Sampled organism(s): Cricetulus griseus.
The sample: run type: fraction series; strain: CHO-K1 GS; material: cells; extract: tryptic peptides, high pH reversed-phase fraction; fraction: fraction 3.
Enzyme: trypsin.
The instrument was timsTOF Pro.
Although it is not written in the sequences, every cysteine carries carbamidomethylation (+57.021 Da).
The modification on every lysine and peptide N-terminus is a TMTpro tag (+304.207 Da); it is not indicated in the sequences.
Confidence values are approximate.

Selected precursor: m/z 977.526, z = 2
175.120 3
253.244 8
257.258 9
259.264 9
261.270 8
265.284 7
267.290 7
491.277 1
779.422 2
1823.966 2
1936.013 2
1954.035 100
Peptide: ADVIQATGDAICIFR
P(correct): 60%
Identified fragments: 175.120: y1, 491.277: b2, 779.422: y6, 1954.035: precursor